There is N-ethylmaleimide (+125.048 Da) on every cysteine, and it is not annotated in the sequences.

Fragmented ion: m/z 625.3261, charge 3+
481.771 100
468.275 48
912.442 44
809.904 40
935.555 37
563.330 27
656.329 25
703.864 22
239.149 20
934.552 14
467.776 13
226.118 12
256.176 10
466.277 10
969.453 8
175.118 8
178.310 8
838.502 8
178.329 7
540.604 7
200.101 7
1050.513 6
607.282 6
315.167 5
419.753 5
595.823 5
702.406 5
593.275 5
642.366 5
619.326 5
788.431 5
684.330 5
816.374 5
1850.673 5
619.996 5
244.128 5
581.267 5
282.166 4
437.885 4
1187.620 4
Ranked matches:
1. VRPDSELDGWRPPPPR [99%]
Formula: C83H128N26O24 | Theoretical neutral mass: 1872.9595 Da | Mass error: -1.6 ppm | Explained intensity: 62% | Cleavages seen: 8 of 15 | Precursor neutral mass: 1872.956 Da | Residues the ladder does not order: V1-R2, P3-D4, S5-E6, L7-D8, W10-R11
Matched peaks: 175.118 y1, 226.118 b4-17^2+, 239.149 b2-17, 256.176 b2, 282.166 y5^2+, 466.277 y4, 481.771 y8^2+, 563.330 y5, 595.823 y10^2+, 619.326 prec-18^3+, 656.329 b11^2+, 684.330 b6, 702.406 y6-17, 703.864 y12^2+, 809.904 y14^2+, 912.442 b8, 969.453 b9

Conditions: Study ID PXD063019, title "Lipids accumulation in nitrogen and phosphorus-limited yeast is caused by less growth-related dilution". Species listed for the study: Yarrowia lipolytica and Rhodotorula toruloides. Conditions of this sample: strain: IFO0880; material: cells; method: label-free data-dependent acquisition, Orbitrap Fusion Lumos. Protein digestion was performed with trypsin. The experiment used HCD for fragmentation.